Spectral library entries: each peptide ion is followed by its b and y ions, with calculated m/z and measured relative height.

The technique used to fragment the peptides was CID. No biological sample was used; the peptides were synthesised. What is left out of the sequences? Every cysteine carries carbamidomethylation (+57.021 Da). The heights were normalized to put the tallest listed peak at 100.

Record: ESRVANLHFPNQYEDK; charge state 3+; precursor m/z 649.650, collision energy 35
262.140  8 (y2)
373.183  4 (b3)
391.182  3 (y3)
398.677  3 (y6^2)
447.204  8 (y7^2)
454.241  73 (b8^2)
520.738  16 (y8^2)
527.775  61 (b9^2)
543.289  2 (b5)
554.246  4 (y4)
576.301  2 (b10^2)
589.267  11 (y9^2)
633.323  7 (b11^2)
657.331  7 (b6)
682.304  1 (y5)
697.352  6 (b12^2)
702.831  1 (y11^2)
738.349  5 (y12^2)
770.416  35 (b7)
778.884  16 (b13^2)
787.884  2 (y13^2)
796.347  4 (y6)
843.405  42 (b14^2)
893.400  100 (y7)
900.919  23 (b15^2)
907.474  11 (b8)
909.450  4 (y15^2)
1040.468  31 (y8)
1054.543  10 (b9)

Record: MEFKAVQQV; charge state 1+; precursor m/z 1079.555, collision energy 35
374.203  2 (y3)
408.159  11 (b3)
473.272  1 (y4)
536.254  15 (b4)
544.309  4 (y5)
607.291  39 (b5)
672.404  17 (y6)
706.359  100 (b6)
819.472  57 (y7)
834.418  58 (b7)
948.515  2 (y8)
962.476  66 (b8)

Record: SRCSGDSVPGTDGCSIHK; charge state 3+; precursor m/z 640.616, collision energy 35
351.174  2 (y6^2)
375.645  2 (b7^2)
425.180  7 (b8^2)
459.211  2 (y8^2)
502.217  2 (b10^2)
536.248  100 (y10^2)
585.782  2 (y11^2)
610.254  3 (b12^2)
629.298  4 (y12^2)
663.252  4 (b6)
701.340  4 (y6)
750.284  9 (b7)
758.838  1 (y15^2)
816.367  6 (y7)
838.854  3 (y16^2)
849.352  60 (b8)
887.368  7 (b17^2)
917.415  2 (y8)
974.436  3 (y9)
1071.489  22 (y10)

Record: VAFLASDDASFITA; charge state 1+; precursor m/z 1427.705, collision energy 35
502.302  3 (b5)
704.361  2 (b7)
819.388  8 (b8)
890.425  13 (b9)
926.410  1 (y9)
977.457  14 (b10)
1124.526  33 (b11)
1237.610  100 (b12)
1257.600  4 (y12)
1338.658  48 (b13)

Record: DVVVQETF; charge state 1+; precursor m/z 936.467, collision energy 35
314.171  6 (b3)
396.177  4 (y3)
413.239  11 (b4)
524.235  22 (y4)
541.298  10 (b5)
623.304  17 (y5)
670.341  64 (b6)
722.372  12 (y6)
771.388  100 (b7)

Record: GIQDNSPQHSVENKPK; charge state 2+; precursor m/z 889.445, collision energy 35
299.171  3 (b3)
372.261  7 (y3)
414.198  4 (b4)
469.756  4 (y8^2)
486.303  20 (y4)
528.241  4 (b5)
582.312  11 (y10^2)
615.273  25 (b6)
625.828  5 (y11^2)
646.797  1 (b12^2)
682.849  69 (y12^2)
703.818  2 (b13^2)
714.414  13 (y6)
740.363  20 (y13^2)
767.866  10 (b14^2)
801.446  37 (y7)
804.392  10 (y14^2)
816.392  16 (b15^2)
840.385  5 (b8)
860.934  2 (y15^2)
938.505  24 (y8)
977.444  29 (b9)
1064.476  12 (b10)
1066.564  4 (y9)
1163.544  100 (b11)
1250.649  21 (y11)
1292.587  47 (b12)
1364.692  8 (y12)
1406.630  23 (b13)
1479.719  7 (y13)
1534.724  43 (b14)

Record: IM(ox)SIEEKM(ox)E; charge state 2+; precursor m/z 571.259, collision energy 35
261.127  35 (b2)
295.096  11 (y2)
348.159  10 (b3)
397.684  2 (y6^2)
423.191  10 (y3)
424.215  1 (b7^2)
441.200  2 (y7^2)
461.243  12 (b4)
497.733  9 (b8^2)
514.717  20 (y8^2)
552.233  28 (y4)
590.285  9 (b5)
681.276  35 (y5)
719.328  6 (b6)
794.360  13 (y6)
847.423  24 (b7)
881.392  100 (y7)
994.458  3 (b8)
1028.427  4 (y8)

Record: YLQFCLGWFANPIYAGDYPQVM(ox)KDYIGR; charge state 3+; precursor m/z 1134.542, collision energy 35
405.213  3 (b3)
508.288  4 (y4)
552.282  2 (b4)
611.816  5 (y10^2)
623.315  2 (y5)
693.348  7 (y11^2)
712.312  3 (b5)
751.410  2 (y6)
779.372  6 (y13^2)
814.891  8 (y14^2)
825.396  6 (b6)
882.418  5 (b7)
896.422  10 (y15^2)
898.445  2 (y7)
997.514  1 (y8)
1001.491  38 (y17^2)
1058.512  40 (y18^2)
1068.497  10 (b8)
1094.031  53 (y19^2)
1167.565  67 (y20^2)
1215.566  7 (b9)
1222.625  4 (y10)
1260.604  38 (y21^2)
1286.603  8 (b10)
1289.115  100 (y22^2)
1345.657  34 (y23^2)
1385.688  9 (y11)
1400.646  9 (b11)
1425.673  28 (y24^2)
1499.207  35 (y25^2)
1500.715  34 (y12)
1557.737  3 (y13)
1563.236  5 (y26^2)
1610.782  1 (b13)
1628.774  2 (y14)
1791.837  1 (y15)

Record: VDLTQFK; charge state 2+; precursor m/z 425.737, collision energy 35
147.113  2 (y1)
215.103  37 (b2)
294.181  7 (y2)
318.689  4 (y5^2)
328.187  8 (b3)
523.287  33 (y4)
557.293  3 (b5)
636.372  100 (y5)
704.361  2 (b6)
751.398  27 (y6)

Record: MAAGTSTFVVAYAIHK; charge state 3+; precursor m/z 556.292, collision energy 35
203.085  11 (b2)
274.122  6 (b3)
468.293  1 (y4)
618.343  4 (y11^2)
631.356  3 (y5)
668.867  8 (y12^2)
697.377  19 (y13^2)
702.393  3 (y6)
732.896  100 (y14^2)
760.882  6 (b15^2)
768.414  75 (y15^2)
801.462  3 (y7)

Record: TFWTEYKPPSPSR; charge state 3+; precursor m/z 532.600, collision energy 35
249.123  10 (b2)
320.674  9 (y6^2)
384.722  1 (y7^2)
435.203  4 (b3)
466.253  7 (y8^2)
478.729  2 (b7^2)
543.289  3 (y5)
581.299  12 (y10^2)
640.341  6 (y6)
665.293  11 (b5)
674.338  100 (y11^2)
828.356  2 (b6)
956.451  2 (b7)